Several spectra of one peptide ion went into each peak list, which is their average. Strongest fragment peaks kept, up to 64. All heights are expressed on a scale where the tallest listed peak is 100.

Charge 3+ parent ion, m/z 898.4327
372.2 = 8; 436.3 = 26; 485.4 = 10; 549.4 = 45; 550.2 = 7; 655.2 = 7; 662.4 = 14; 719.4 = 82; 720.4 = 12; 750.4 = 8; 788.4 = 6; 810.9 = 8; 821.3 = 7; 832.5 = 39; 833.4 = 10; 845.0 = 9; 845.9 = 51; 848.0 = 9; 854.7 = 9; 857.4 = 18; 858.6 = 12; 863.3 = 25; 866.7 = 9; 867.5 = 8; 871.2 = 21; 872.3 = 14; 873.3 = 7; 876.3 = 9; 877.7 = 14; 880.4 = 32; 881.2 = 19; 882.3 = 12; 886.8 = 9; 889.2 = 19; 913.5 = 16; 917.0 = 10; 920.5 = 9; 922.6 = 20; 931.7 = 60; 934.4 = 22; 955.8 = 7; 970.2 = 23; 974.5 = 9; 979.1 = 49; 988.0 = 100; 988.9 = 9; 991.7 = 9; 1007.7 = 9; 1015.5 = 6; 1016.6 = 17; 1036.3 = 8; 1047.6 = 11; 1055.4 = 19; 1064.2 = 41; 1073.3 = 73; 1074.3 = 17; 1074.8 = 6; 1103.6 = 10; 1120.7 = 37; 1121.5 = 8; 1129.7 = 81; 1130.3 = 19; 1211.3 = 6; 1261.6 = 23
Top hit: HLPVVSDGGPDGSAGDEGDVIGIINM(ox)R (prob. 90%)
PTMs: oxidation on M26 | Theoretical neutral mass: 2692.2763 Da | Intensity explained: 56% | Backbone bonds with an ion: 6 of 26 | Residues the ladder does not order: H1-E17, G18-V20, N25-R27
Fragment assignments: 436.3 = y3, 549.4 = y4, 662.4 = y5, 719.4 = y6, 720.4 = y6 isotope, 832.5 = y7, 833.4 = y7 isotope, 913.5 = y8-H2O, 922.6 = b20-H2O++, 931.7 = y8 or b20++, 979.1 = b21-H2O++, 988.0 = b21++, 1007.7 = b22-H2O++, 1016.6 = b22++, 1064.2 = b23-H2O++, 1073.3 = b23++, 1103.6 = y10, 1120.7 = b24-H2O++, 1129.7 = b24++

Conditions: Derived from Schizosaccharomyces pombe. Tandem mass spectra were obtained by CID. Fragment m/z values are accurate only to about 0.5.